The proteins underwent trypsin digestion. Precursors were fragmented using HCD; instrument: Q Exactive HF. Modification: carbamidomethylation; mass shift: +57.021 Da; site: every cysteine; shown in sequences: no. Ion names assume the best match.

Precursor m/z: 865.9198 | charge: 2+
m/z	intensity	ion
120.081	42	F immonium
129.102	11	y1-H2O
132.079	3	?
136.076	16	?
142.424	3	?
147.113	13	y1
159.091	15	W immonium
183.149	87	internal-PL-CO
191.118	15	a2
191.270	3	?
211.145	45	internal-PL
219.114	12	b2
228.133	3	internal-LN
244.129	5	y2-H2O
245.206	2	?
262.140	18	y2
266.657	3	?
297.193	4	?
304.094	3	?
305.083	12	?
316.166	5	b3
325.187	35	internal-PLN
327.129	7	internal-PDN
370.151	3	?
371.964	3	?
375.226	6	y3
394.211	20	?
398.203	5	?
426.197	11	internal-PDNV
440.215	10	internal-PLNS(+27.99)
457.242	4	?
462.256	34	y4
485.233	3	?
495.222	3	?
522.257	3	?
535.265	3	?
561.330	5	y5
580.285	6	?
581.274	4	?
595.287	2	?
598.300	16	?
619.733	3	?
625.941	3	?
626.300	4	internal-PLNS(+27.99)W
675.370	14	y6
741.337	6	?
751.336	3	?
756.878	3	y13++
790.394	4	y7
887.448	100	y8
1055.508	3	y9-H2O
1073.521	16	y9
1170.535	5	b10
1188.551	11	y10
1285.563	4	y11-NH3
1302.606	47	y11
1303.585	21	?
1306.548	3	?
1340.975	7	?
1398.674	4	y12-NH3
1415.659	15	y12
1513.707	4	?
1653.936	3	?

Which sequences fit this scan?
FAPLNS(+27.99)WPDNVSLDK 0.90